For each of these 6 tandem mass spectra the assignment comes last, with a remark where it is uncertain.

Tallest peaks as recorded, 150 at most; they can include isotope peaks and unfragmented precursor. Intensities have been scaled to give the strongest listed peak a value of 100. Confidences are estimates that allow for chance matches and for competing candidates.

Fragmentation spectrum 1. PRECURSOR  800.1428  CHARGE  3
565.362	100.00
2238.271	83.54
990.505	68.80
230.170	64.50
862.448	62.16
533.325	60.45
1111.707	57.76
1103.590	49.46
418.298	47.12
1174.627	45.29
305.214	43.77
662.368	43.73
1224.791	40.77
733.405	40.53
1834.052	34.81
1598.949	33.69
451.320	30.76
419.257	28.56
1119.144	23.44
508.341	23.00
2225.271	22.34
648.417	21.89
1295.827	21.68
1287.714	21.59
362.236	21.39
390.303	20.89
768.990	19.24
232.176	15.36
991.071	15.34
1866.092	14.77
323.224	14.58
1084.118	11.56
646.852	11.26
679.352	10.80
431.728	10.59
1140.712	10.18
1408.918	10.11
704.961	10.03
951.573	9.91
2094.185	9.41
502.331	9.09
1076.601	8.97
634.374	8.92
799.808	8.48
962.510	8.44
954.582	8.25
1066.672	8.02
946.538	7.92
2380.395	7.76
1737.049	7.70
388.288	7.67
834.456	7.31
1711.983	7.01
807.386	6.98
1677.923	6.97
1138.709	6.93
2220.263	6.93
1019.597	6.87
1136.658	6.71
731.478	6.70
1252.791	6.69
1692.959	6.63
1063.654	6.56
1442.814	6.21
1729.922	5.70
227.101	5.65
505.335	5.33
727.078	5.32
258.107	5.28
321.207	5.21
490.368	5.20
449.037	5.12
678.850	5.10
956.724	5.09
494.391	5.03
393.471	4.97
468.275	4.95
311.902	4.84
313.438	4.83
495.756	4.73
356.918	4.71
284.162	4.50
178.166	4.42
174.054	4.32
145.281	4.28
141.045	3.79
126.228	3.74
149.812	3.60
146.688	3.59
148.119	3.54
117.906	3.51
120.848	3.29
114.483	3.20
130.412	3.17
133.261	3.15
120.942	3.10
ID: [TMTpro]-LDEEAIQK[TMTpro]NNALK[TMTpro] (prob. 0.70); alternatively anything else (prob. 0.30)
Observed mass: 2397.407 Da
Explained peaks:
- 862.448: b5
- 533.325: b2
- 1103.590: b7
- 418.298: b1
- 305.214: cleaved tag
- 662.368: b3
- 451.320: y1
- 648.417: y6(2+)
- 1295.827: y6
- 390.303: a1
- 768.990: y8(2+)
- 991.071: y12(2+)
- 1866.092: y11
- 634.374: a3
- 1737.049: y10
- 834.456: a5
- 731.478: y4-H2O
- 505.335: a2

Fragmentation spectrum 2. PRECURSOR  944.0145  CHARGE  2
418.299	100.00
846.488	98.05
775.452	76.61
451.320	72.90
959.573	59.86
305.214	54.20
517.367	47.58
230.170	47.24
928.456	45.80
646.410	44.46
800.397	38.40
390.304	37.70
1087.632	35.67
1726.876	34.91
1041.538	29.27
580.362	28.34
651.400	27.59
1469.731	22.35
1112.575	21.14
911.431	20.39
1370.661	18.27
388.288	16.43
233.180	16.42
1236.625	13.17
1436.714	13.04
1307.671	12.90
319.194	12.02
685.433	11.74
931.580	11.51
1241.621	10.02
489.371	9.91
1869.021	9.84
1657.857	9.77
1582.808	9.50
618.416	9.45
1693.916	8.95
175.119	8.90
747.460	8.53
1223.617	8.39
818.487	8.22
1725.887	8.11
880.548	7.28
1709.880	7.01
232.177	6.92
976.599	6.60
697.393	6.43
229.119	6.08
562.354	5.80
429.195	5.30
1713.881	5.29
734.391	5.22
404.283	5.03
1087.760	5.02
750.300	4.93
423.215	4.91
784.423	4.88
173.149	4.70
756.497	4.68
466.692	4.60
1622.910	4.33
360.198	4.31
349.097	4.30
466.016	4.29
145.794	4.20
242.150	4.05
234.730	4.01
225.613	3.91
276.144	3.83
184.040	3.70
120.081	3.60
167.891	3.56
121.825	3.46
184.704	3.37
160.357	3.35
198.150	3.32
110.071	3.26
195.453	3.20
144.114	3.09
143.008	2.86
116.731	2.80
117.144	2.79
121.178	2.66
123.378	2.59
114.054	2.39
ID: [+304.2071]-LVEEAIQC[+45.9877]AEK[+304.2071] (prob. 0.90)
Source protein: Enoyl-CoA hydratase, mitochondrial (Echs1, Q8BH95)
Protein's organism: Mus musculus
Observed mass: 1886.014 Da
Explained peaks:
- 418.299: b1
- 846.488: b5
- 775.452: b4
- 451.320: y1
- 959.573: b6
- 305.214: cleaved tag
- 517.367: b2
- 928.456: y5
- 646.410: b3
- 800.397: y4
- 390.304: a1
- 1087.632: b7
- 1041.538: y6
- 580.362: y2
- 651.400: y3
- 1469.731: y10
- 1112.575: y7
- 911.431: y5-NH3
- 1370.661: y9
- 1236.625: b8
- 1436.714: b10
- 1307.671: b9
- 931.580: a6
- 1241.621: y8
- 489.371: a2
- 618.416: a3
- 747.460: a4
- 1223.617: y8-H2O
- 229.119: internal VE
- 562.354: y2-H2O
- 429.195: internal VEEA
- 349.097: internal QC[+45.9877]A
- 242.150: internal IQ

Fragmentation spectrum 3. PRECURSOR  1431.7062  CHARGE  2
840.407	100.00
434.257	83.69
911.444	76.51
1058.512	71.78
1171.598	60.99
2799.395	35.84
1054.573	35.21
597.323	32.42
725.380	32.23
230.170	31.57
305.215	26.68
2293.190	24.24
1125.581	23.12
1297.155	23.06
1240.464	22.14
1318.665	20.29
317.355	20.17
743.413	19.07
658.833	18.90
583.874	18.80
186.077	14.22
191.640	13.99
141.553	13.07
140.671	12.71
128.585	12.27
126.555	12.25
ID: [TMTpro]-EYQDAFLFNELK[TMTpro]GETM[Oxidation]DTS (prob. 0.99)
Monoisotopic mass: 2861.3926 Da
Source protein: RuvB-like 2 (Ruvbl2, Q9WTM5)
Protein's organism: Mus musculus
Observed mass: 2861.398 Da
Stretches of unproven order: N9-E14, T15-S19
Explained peaks:
- 840.407: b4
- 434.257: b1
- 911.444: b5
- 1058.512: b6
- 1171.598: b7
- 597.323: b2
- 725.380: b3
- 305.215: cleaved tag
- 2293.190: b14
- 1318.665: b8

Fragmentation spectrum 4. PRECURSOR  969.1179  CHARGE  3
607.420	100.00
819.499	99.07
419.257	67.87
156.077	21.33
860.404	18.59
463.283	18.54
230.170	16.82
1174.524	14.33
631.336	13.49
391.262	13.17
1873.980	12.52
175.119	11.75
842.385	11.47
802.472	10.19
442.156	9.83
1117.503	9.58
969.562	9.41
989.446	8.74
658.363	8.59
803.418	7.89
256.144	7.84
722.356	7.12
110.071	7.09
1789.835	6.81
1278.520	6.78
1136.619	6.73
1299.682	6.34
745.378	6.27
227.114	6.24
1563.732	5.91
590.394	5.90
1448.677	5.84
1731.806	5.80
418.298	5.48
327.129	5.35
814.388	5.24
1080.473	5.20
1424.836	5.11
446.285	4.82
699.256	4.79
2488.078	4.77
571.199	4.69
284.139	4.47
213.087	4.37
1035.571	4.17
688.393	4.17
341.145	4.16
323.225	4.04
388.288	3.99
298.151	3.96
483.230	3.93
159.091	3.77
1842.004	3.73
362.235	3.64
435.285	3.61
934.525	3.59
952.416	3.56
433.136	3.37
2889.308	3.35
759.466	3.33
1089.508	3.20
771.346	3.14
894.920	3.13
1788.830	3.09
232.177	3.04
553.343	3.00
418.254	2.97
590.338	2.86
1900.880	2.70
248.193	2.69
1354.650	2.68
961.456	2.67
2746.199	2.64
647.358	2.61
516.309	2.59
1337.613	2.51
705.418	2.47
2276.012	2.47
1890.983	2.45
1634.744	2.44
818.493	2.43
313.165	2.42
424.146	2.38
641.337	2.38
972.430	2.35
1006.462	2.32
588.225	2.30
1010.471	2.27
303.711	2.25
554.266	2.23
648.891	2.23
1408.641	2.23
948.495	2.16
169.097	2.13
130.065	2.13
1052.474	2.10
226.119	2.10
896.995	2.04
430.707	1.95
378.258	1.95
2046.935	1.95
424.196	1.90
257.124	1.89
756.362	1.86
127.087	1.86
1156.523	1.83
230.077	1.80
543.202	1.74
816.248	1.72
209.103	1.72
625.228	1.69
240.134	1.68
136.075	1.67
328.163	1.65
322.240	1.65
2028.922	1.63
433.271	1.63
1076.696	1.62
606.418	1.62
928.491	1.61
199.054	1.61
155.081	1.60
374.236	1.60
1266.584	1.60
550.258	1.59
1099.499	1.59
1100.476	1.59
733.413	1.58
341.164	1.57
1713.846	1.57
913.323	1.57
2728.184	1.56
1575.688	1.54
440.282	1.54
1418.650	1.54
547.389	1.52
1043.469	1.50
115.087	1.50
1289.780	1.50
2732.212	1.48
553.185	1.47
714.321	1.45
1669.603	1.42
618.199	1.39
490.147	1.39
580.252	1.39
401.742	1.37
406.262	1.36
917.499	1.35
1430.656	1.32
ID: [+304.2071]-NPDNDEQGPWC[+45.9877]YTTDPDK[+304.2071]R (prob. 0.90)
Source protein: Plasminogen (Plg, P20918)
Protein's organism: Mus musculus
Observed mass: 2904.332 Da
Explained peaks:
- 607.420: y2
- 819.499: y4
- 419.257: b1
- 860.404: b5
- 1174.524: b8
- 631.336: b3
- 391.262: a1
- 175.119: y1
- 802.472: y4-NH3
- 442.156: internal PDND
- 1117.503: b7
- 989.446: b6
- 256.144: internal PW-CO
- 1136.619: y7
- 1299.682: y8
- 745.378: b4
- 590.394: y2-NH3
- 1448.677: y9
- 1731.806: y11
- 327.129: internal PDN
- 699.256: internal PDNDEQ
- 571.199: internal PDNDE
- 284.139: internal PW
- 213.087: internal PD
- 1035.571: y6
- 159.091: W immonium
- 934.525: y5
- 433.136: internal PWC[+45.9877]
- 1089.508: a7
- 894.920: y12(2+)
- 1788.830: y12
- 961.456: a6
- 516.309: b2
- 705.418: y3-NH3
- 1634.744: y10
- 641.337: y8-H2O(2+)
- 127.087: internal GP-CO
- 1156.523: b8-H2O
- 230.077: internal DN
- 136.075: Y immonium
- 155.081: internal GP
- 1099.499: b7-H2O
- 1100.476: b7-NH3
- 401.742: y4-NH3(2+)
- 917.499: y5-NH3
- 1430.656: y9-H2O

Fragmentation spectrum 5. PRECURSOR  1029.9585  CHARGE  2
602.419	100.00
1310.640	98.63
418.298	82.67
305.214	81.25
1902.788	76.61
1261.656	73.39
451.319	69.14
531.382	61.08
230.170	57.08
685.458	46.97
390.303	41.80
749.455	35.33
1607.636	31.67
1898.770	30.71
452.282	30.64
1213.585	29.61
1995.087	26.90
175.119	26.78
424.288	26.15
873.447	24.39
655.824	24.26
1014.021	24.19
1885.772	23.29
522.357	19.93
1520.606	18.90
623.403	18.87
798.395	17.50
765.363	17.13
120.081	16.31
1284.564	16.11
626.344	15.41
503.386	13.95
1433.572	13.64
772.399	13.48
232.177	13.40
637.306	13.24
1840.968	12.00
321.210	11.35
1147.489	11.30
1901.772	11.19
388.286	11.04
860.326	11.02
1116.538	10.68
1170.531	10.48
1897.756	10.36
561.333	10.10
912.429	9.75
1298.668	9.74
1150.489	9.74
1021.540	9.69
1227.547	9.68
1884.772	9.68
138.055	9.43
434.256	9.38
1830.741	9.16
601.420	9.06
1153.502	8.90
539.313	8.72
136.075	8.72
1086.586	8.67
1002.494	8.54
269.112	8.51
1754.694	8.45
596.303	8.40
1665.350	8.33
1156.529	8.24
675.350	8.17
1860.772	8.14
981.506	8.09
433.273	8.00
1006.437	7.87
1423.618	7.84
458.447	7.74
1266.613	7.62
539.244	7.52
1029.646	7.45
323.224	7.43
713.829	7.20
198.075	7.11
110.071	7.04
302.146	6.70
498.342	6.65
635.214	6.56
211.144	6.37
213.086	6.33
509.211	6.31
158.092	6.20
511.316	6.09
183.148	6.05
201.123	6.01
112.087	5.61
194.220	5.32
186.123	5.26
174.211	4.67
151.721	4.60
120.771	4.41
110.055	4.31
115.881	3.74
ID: [+304.2071]-FSSC[+45.9877]GGGGGSFGAGGGFGSR (prob. 0.90)
Source protein: Keratin, type II cytoskeletal 1 (KRT1, P04264)
Protein's organism: Homo sapiens
Observed mass: 2057.902 Da
Explained peaks:
- 305.214: cleaved tag
- 1607.636: y19
- 452.282: b1
- 175.119: y1
- 424.288: a1
- 1520.606: y18
- 765.363: y9
- 120.081: F immonium
- 1284.564: y16
- 626.344: b3
- 1433.572: y17
- 637.306: y7
- 1147.489: b10
- 1170.531: y14
- 912.429: y10
- 1227.547: y15
- 1884.772: b19
- 1153.502: y14-NH3
- 539.313: b2
- 302.146: y3-NH3
- 158.092: y1-NH3
- 511.316: a2
- 112.087: R-NH3 immonium

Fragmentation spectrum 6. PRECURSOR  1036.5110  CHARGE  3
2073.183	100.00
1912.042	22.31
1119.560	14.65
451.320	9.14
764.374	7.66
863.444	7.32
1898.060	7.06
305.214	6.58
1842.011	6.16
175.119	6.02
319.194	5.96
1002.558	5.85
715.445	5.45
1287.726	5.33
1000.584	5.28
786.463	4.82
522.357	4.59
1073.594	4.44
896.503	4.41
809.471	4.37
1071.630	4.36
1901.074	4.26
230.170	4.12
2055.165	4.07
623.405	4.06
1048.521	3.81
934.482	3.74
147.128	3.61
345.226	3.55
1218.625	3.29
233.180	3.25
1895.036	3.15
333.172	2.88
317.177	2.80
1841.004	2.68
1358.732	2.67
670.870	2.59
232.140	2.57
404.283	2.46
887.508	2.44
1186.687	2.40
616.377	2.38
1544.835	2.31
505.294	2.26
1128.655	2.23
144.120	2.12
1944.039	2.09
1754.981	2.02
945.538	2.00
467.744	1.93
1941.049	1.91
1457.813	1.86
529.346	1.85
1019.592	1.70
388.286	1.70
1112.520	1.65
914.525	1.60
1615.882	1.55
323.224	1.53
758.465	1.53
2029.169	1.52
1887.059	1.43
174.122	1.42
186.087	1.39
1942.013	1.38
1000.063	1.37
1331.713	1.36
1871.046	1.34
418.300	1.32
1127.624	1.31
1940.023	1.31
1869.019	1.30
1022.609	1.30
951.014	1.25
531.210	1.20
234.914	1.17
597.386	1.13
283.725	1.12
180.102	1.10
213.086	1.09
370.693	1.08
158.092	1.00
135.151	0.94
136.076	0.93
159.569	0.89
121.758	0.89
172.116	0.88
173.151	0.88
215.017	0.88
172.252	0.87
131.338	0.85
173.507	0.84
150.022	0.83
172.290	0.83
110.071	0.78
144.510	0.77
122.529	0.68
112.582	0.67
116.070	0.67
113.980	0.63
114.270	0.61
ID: [+304.2071]-AEGSDVANAVLDGADC[+45.9877]IM[+15.9949]LSGETAK[+304.2071] (prob. 0.90)
Source protein: Pyruvate kinase PKM (Pkm, P52480)
Protein's organism: Mus musculus
Observed mass: 3106.511 Da
Explained peaks:
- 1119.560: b9
- 451.320: y1
- 764.374: b5
- 863.444: b6
- 305.214: cleaved tag
- 522.357: y2
- 896.503: y6
- 809.471: y5
- 623.405: y3
- 1048.521: b8
- 934.482: b7
- 1218.625: b10
- 505.294: b2
- 1331.713: b11
- 135.151: reporter

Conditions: The specimen is from Mus musculus. Digestion of the proteins employed trypsin. Which instrument? Orbitrap Fusion Lumos.